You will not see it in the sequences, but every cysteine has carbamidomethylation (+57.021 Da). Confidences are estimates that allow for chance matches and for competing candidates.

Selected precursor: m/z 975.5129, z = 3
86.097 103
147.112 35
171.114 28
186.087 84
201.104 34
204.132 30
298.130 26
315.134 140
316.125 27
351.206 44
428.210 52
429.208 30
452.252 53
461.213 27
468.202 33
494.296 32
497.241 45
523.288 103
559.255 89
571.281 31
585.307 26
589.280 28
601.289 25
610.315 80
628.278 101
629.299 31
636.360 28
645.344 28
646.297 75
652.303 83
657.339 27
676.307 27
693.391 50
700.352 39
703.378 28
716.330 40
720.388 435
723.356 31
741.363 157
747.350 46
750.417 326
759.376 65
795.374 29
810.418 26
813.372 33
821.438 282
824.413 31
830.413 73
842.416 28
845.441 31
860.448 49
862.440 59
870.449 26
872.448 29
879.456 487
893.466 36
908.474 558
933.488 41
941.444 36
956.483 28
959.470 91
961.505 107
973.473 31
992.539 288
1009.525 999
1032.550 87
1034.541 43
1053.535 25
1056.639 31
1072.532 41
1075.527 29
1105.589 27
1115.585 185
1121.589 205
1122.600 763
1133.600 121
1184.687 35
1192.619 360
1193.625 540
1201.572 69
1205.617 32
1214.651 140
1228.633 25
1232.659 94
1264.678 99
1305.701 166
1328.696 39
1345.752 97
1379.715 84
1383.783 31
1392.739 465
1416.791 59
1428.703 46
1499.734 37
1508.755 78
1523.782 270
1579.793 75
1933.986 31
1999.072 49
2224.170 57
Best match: LAESHNPLVATVLAEDAALTSTPEAYLK
Assignment confidence: confident
Modifications: none
Formula: C130H210N32O44
Precursor error: -0.3 ppm
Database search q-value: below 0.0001
Source protein: 2,3,4,5-tetrahydropyridine-2,6-dicarboxylate N-succinyltransferase (dapD, A0A5E6PNF1)
Taxon: Pseudomonas fluorescens
Neutral mass: 2923.517 Da
Annotation: 147.112 [y1], 494.296 [y4], 720.388 [y6], 821.438 [y7], 908.474 [y8], 1009.525 [y9], 1122.600 [y10], 1193.625 [y11], 1264.678 [y12], 1379.715 [y13], 1508.755 [y14], 1579.793 [y15], 652.303 [b6], 862.440 [b8], 961.505 [b9], 1032.550 [b10], 1133.600 [b11], 1232.659 [b12], 1345.752 [b13], 1416.791 [b14], 703.378 [y6-NH3], 1105.589 [y10-NH3], 1115.585 [b11-H2O], 1214.651 [b12-H2O], 1328.696 [b13-NH3], 893.466 [b18-NH3^2], 1999.072 [b20-H2O], 171.114 [VA internal], 86.097 [Imm-L/I]

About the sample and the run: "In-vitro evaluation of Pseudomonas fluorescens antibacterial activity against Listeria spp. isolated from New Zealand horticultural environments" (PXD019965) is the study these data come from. Species of origin: Pseudomonas fluorescens. Recorded for this sample: material: cells; medium: BHI broth; time: 24 h growth; extract: whole-cell lysate, tryptic digest. Digestion protease: trypsin. Acquired on TripleTOF 6600.